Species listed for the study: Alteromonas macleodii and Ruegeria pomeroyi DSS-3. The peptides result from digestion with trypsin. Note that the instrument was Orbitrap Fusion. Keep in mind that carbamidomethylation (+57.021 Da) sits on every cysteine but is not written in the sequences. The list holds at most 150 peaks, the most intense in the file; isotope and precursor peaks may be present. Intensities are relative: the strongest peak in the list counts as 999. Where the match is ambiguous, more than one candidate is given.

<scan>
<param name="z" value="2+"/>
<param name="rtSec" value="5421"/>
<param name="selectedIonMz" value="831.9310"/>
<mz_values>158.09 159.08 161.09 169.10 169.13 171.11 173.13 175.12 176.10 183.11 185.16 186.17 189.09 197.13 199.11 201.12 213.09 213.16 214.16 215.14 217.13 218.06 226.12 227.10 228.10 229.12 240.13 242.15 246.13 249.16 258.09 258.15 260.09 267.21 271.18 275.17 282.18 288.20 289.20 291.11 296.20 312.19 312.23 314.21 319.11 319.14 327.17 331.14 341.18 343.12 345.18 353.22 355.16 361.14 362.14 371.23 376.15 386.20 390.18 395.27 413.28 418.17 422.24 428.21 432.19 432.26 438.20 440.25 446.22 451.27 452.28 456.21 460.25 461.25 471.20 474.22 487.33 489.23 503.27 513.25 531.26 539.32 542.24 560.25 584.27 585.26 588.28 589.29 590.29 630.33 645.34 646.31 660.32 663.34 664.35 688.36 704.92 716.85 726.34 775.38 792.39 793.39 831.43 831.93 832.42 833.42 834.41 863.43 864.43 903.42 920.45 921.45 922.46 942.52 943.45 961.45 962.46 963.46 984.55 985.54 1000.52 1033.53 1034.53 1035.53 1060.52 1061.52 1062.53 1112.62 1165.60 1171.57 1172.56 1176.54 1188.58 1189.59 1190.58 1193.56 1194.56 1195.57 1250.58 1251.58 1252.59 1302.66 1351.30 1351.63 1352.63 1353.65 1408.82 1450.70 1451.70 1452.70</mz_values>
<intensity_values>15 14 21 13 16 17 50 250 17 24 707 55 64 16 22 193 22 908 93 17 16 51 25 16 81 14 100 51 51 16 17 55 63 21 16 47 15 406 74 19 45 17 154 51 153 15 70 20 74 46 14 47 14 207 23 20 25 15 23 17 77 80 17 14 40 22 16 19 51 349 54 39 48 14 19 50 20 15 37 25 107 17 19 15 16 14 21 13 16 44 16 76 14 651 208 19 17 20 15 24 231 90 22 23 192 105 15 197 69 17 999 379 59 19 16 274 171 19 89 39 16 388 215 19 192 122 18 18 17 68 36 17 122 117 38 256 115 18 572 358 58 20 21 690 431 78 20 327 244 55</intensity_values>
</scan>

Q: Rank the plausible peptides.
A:
- VIVTGCLGAEPDYIR - very strong

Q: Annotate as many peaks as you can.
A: 158.09 [y1-NH3] | 159.08 [internal-TG] | 171.11 [internal-LG] | 173.13 [internal-VT-CO] | 175.12 [y1] | 183.11 [internal-VT-H2O] | 185.16 [a2] | 186.17 [a2 iso1] | 199.11 [internal-EP-CO] | 201.12 [internal-VT] | 213.09 [internal-PD] | 213.16 [b2] | 214.16 [b2 iso1] | 218.06 [internal-GC] | 227.10 [internal-EP] | 240.13 [internal-VTG-H2O] | 242.15 [internal-LGA] | 258.15 [internal-VTG] | 271.18 [y2-NH3] | 288.20 [y2] | 289.20 [y2 iso1] | 296.20 [internal-IVT-H2O] | 312.23 [b3] | 314.21 [internal-IVT] | 319.11 [internal-TGC] | 331.14 [internal-GCL] | 355.16 [internal-GAEP] | 371.23 [internal-IVTG] | 376.15 [internal-PDY] | 395.27 [b4-H2O] | 413.28 [b4] | 418.17 [internal-VTGC] | 432.19 [internal-TGCL] | 451.27 [y3] | 489.23 [internal-PDYI] | 588.28 [y10-H2O(2+)] | 630.33 [b6] | 645.34 [y5-H2O] | 646.31 [y5-NH3] | 663.34 [y5] | 664.35 [y5 iso1] | 716.85 [y13-H2O(2+)] | 792.39 [y6] | 793.39 [y6 iso1] | 831.93 [precursor(2+)] | 863.43 [y7] | 864.43 [y7 iso1] | 903.42 [y8-NH3] | 920.45 [y8] | 921.45 [y8 iso1] | 1033.53 [y9] | 1034.53 [y9 iso1] | 1035.53 [y9 iso2] | 1176.54 [y10-NH3] | 1193.56 [y10] | 1194.56 [y10 iso1] | 1195.57 [y10 iso2] | 1250.58 [y11] | 1251.58 [y11 iso1] | 1252.59 [y11 iso2] | 1351.63 [y12] | 1352.63 [y12 iso1] | 1450.70 [y13] | 1451.70 [y13 iso1] | 1452.70 [y13 iso2]
Likely co-fragmented peptide: TSGDIQVEGSVEGDIR (2+), giving 189.09 [b2] | 361.14 [b4] | 460.25 [y4] | 474.22 [b5] | 688.36 [y6] | 832.42 [y8] | 961.45 [y9] | 1060.52 [y10] | 1188.58 [y11]